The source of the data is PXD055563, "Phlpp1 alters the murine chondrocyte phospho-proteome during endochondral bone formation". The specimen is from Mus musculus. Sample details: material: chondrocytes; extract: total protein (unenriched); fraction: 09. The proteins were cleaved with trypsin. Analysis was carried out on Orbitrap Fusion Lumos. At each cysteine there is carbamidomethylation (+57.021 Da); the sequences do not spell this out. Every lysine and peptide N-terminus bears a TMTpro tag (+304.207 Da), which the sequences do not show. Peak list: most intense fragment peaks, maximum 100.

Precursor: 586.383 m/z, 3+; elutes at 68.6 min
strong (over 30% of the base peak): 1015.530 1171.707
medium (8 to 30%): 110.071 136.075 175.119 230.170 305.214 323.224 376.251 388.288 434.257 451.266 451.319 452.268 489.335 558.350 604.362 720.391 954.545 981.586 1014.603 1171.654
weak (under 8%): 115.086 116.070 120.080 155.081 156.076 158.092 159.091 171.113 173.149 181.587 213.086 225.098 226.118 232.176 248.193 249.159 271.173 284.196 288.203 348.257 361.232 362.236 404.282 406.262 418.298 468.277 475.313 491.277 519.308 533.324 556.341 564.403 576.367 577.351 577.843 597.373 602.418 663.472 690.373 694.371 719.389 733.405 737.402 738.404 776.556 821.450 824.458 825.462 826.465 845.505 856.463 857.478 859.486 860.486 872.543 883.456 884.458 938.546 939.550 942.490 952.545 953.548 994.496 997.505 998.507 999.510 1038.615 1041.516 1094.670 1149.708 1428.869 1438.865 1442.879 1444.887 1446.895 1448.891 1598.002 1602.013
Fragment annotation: 451.319 is y1, 564.403 is y2, 663.472 is y3, 776.556 is y4, 434.257 is b1, 981.586 is b3, 1094.670 is b4, 597.373 is b5(2+), 406.262 is a1, 305.214 is tag ion
Interpretation: EKDIVIK, 0.90
PTMs: only the fixed ones
Monoisotopic mass: 1756.1280 Da
Explained intensity: 14%
From protein: Protein diaphanous homolog 1 (Diaph1, O08808)
Residues: 106-112
Taxon: Mus musculus
Precursor neutral mass: 1756.127 Da